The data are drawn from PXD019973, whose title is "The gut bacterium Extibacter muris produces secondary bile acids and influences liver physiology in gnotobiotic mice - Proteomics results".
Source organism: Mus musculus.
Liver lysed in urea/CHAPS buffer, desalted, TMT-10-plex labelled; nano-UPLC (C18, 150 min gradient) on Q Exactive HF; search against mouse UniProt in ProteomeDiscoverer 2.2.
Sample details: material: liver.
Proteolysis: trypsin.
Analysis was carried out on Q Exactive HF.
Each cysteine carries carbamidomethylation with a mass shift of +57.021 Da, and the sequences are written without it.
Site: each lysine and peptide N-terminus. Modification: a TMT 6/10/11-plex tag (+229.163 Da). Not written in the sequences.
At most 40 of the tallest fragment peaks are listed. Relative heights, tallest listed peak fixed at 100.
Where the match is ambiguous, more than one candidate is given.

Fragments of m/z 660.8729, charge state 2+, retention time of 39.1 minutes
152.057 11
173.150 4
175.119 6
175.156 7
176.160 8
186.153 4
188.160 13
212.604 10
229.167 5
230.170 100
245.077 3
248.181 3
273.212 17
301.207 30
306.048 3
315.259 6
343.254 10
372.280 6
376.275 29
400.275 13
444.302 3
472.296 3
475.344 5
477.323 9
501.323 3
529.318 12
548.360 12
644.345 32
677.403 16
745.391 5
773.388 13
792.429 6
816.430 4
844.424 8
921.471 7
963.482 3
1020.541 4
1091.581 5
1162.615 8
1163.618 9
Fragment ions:
230.170,cleaved tag
245.077,internal-ED
273.212,a1
301.207,b1
372.280,a2
376.275,y1
400.275,b2
477.323,y2
501.323,a3
529.318,b3
548.360,y3
644.345,b4
677.403,y4
745.391,a5
773.388,b5
792.429,y5
816.430,a6
844.424,b6
921.471,y6
1020.541,y7
Proposed sequence: AVEDEATK
ID confidence: high
Competing matches: none
Modifications: only the fixed ones
Formula: C51[13C]8H99N11[15N]2O20
Calculated mass: 1319.7338 Da
Precursor mass error: -2.0 ppm
Matched intensity: 73%
Backbone bonds with an ion: 7 of 7
From protein: Talin-1 (Tln1, P26039)
Location: 2134-2141
Species: Mus musculus
Observed mass: 1319.731 Da
Order not shown by the fragments: none